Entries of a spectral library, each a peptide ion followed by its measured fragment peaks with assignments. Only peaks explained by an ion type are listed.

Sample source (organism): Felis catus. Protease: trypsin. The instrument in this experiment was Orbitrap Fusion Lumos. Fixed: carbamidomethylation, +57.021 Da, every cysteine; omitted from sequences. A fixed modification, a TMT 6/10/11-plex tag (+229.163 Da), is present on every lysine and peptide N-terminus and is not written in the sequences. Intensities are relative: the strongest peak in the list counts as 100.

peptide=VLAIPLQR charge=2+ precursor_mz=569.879
101.071 5 [immonium Q]
158.092 4 [y1-NH3]
175.118 43 [y1]
230.169 55 [cleaved tag]
286.150 11 [y2-NH3]
301.243 24 [a1]
303.176 4 [y2]
329.238 39 [b1]
339.201 9 [internal PLQ]
442.322 26 [b2]
485.360 3 [a3]
496.287 29 [y4-NH3]
513.313 23 [y4]
513.359 64 [b3]
560.872 5 [prec-H2O^2]
598.448 8 [a4]
626.395 8 [y5]
626.442 100 [b4]
697.433 22 [y6]
723.492 3 [b5]
810.516 62 [y7]
836.577 18 [b6]
936.641 3 [a7]
964.629 8 [b7]
Conf.: 99%